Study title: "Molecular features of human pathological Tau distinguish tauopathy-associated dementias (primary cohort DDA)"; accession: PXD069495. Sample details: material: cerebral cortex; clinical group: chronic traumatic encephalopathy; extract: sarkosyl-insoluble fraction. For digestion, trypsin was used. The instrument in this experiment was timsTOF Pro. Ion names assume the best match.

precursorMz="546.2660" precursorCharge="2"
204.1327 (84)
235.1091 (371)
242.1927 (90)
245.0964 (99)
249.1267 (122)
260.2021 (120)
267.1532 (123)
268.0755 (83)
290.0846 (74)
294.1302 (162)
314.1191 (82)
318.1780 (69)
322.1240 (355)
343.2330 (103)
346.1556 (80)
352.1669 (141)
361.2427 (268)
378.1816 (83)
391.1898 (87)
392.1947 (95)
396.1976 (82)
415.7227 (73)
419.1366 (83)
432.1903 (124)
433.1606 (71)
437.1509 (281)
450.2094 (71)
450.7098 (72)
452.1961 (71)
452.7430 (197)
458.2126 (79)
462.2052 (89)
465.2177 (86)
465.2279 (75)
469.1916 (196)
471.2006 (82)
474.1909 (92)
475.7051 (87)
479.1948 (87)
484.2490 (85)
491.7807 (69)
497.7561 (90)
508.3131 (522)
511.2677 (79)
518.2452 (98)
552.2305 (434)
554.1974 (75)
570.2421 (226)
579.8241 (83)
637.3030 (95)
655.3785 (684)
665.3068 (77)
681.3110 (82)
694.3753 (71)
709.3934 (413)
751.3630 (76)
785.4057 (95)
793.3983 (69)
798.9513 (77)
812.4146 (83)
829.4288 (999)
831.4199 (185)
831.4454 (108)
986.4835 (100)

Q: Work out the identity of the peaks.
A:
- y3 +TIK, 361.2427
- y4 +F, 508.3131
- y5 +F, 655.3785
- y6 +C[Propionamide], 829.4288
- b3 +DFC[Propionamide], 437.1509
- y3-H2O, 343.2330
- y6-NH3, 812.4146
- b2-H2O, 245.0964
- b3-H2O, 419.1366
- a2, 235.1091
- int. FC[Propionamide]F, 469.1916
- int. C[Propionamide]FFT, 570.2421

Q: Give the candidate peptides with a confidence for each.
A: DFC[Propionamide]FFTIK
Certainty: very likely, 95%